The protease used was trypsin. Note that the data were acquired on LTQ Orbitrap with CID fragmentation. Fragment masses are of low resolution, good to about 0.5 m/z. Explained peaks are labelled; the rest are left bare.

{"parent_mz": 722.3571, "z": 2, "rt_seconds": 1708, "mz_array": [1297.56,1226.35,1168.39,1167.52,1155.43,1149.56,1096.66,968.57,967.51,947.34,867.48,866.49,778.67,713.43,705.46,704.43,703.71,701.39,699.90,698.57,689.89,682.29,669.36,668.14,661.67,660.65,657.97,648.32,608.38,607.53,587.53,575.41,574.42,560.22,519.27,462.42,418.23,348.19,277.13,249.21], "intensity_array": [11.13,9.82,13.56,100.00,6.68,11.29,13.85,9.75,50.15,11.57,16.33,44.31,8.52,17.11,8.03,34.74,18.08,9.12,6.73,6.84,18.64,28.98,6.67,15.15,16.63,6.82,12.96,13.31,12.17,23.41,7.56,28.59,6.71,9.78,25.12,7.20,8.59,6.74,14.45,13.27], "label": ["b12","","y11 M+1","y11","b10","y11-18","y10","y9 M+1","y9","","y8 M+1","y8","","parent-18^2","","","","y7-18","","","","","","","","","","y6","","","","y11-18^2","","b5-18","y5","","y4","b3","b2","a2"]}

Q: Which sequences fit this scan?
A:
1. YIAETFAETEAAK	99%

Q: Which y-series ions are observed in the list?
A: y4, y5, y6, y8, y9, y10 and y11.

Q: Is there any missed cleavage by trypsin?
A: None were missed.

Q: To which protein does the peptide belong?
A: Isovaleryl-coA dehydrogenase, putative (Tb11.55.0026, Q387A0), residues 314 to 326.

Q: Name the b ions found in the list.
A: b2, b3, b10 and b12.